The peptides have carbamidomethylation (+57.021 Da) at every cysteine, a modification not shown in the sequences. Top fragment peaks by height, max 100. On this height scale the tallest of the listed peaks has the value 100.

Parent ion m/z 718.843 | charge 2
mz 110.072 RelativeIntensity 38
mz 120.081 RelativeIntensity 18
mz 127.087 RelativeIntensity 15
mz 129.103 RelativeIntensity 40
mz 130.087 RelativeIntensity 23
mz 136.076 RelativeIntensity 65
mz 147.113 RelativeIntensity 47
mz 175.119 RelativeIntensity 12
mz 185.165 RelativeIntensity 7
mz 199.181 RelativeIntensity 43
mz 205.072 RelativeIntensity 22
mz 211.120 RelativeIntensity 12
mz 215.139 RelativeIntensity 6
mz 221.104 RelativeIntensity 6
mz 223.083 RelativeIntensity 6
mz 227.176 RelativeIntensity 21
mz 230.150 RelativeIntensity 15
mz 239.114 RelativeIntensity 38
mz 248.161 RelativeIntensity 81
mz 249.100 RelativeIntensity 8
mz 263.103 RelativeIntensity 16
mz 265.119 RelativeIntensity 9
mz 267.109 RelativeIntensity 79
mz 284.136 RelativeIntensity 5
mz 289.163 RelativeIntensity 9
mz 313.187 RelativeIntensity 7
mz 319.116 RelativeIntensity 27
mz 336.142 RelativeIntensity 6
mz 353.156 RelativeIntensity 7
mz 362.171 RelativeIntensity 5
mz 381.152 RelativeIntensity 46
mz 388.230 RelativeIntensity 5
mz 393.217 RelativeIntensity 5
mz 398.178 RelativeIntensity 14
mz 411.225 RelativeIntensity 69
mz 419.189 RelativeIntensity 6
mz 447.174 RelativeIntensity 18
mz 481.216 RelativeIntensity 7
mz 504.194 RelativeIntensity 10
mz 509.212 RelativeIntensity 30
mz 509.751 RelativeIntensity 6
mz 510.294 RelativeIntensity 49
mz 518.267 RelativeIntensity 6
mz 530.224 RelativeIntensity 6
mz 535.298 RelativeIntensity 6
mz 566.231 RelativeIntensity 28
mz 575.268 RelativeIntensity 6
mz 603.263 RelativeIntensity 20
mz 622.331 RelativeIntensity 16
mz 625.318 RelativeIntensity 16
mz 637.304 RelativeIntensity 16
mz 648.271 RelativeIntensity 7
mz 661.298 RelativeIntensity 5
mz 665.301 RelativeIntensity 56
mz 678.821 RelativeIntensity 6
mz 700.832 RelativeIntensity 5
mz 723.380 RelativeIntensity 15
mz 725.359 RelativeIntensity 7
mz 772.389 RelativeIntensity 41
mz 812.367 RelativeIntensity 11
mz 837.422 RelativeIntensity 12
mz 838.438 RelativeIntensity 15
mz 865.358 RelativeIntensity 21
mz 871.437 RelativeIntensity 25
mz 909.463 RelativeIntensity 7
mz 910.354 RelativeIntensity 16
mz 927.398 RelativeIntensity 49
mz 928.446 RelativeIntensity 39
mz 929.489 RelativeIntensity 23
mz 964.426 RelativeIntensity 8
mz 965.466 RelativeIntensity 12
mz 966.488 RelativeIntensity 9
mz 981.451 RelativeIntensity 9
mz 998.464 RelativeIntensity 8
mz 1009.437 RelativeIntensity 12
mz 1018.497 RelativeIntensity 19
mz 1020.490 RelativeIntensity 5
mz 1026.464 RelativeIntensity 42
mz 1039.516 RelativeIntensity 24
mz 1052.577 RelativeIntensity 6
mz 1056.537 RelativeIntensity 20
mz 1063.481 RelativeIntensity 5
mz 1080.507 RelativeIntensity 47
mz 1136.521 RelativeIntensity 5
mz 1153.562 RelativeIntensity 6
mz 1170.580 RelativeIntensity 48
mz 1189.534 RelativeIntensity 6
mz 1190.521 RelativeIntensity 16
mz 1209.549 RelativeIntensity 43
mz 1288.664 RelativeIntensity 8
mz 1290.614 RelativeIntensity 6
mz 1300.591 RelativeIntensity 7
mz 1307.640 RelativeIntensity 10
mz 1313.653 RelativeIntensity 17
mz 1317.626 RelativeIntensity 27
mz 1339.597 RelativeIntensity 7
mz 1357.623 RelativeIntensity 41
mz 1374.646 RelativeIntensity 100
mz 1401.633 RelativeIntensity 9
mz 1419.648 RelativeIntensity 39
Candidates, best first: {"T[Formyl]HNQGVFDVYTK": "50%", "[Formyl]-THNQGVFDVYTK": "40%"}
The peaks do not settle the modification site.
Interpreted peaks (first sequence): {"y1": 147.113, "y2": 248.161, "y3": 411.225, "y4": 510.294, "y5": 625.318, "y6": 772.389, "y9": 1056.537, "y10": 1170.580, "y11": 1307.640, "b2": 267.109, "b3": 381.152, "b4": 509.212, "b5": 566.231, "b6": 665.301, "b7": 812.367, "b8": 927.398, "b9": 1026.464, "b10": 1189.534, "y1-H2O": 129.103, "y1-NH3": 130.087, "y2-H2O": 230.150, "y3-H2O": 393.217, "y9-NH3": 1039.516, "y10-NH3": 1153.562, "y11-NH3": 1290.614, "b2-H2O": 249.100, "b6-NH3": 648.271, "b7-NH3^2": 398.178, "b9-NH3": 1009.437, "a2": 239.114, "a3": 353.156, "a4": 481.216, "a6": 637.304, "a9": 998.464, "FD internal": 263.103, "YT internal": 265.119, "VFD internal": 362.171, "imm H": 110.072, "imm F": 120.081, "imm Y": 136.076}

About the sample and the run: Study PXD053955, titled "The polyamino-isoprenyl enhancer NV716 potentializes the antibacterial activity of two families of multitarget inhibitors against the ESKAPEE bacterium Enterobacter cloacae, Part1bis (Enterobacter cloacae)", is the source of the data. Sample species: Enterobacter cloacae. Sample details: strain: ATCC 23355; material: cell lysate; extract: streptavidin enrichment of click-labelled proteins. Protease used: trypsin. The mass spectrometer was Q Exactive Plus. Multiply charged fragments may be listed at their singly charged m/z, since the data were charge-deconvoluted.